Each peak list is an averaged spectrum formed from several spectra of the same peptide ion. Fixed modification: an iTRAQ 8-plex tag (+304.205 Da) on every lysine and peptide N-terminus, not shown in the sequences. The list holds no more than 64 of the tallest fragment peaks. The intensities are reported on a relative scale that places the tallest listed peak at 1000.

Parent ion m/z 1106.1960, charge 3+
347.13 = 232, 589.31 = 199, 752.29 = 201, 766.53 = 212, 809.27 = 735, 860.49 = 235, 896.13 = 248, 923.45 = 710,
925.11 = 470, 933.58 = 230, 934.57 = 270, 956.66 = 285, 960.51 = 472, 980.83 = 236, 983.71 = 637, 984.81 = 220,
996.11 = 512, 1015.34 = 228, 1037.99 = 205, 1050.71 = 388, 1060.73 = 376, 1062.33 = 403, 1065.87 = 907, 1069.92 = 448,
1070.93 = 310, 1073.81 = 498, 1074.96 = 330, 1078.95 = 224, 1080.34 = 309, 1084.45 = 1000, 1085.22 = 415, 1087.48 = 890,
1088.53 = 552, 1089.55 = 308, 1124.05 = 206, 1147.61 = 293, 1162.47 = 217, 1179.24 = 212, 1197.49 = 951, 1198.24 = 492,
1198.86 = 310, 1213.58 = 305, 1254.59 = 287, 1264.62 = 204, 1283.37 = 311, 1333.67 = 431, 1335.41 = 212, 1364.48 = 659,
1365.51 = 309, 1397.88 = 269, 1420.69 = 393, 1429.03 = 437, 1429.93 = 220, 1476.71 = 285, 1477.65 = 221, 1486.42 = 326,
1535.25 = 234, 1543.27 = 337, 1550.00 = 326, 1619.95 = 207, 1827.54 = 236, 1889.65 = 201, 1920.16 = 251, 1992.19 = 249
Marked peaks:
* 347.13 = y3 +DGR
* 589.31 = y5 +EL
* 752.29 = y6 +Y
* 809.27 = y7 +G
* 923.45 = y8 +N
* 1397.88 = y12
* 1147.61 = b8
* 1333.67 = b10 +SV
* 1420.69 = b11 +S
* 925.11 = b15^2
* 1920.16 = b16 +A
* 960.51 = b16^2
* 996.11 = b17^2 +A
* 1124.05 = b19^2 +QQ
* 1197.49 = b20^2 +F
* 1254.59 = b21^2 +N
* 1283.37 = b22^2 +G
* 1364.48 = b23^2 +Y
* 1429.03 = b24^2 +E
* 1543.27 = b26^2 +LD
* 1476.71 = b25-H2O^2
Sequence: GFGFVTM(ox)SSVSEVEAAAQQFNGYELDGR, probability 0.90
Calculated mass: 3315.5661 Da; Intensity explained: 37%; From protein: RNA-binding protein CP29B, chloroplastic (CP29B, Q9ZUU4); Residues: 133-160; Organism: Arabidopsis thaliana; Order not fixed by the main ion series: G1-S8, S9-V10, E12-A15, G27-R28

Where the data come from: This one is from Arabidopsis thaliana. The data were collected using CID fragmentation. Fragments were measured at unit resolution, so match them within 0.5 m/z.